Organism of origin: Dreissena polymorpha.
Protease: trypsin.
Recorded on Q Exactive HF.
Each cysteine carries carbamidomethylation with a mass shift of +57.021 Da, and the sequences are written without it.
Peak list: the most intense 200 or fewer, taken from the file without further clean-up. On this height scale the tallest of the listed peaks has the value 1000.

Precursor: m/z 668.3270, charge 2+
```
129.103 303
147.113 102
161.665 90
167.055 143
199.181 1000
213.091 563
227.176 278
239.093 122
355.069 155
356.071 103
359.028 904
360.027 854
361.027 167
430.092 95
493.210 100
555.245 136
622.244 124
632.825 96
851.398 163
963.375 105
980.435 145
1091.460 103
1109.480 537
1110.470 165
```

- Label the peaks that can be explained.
  147.113 y1+ +K, 493.210 y4+ +CAD, 622.244 y5+ +E, 851.398 y7+ +TK, 980.435 y8+ +E, 1109.480 y9+ +E, 555.245 y9++, 227.176 b2+ +II, 129.103 y1-H2O+, 1091.460 y9-H2O+, 199.181 a2+

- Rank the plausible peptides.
  IIEETKECADK
Conf.: 0.99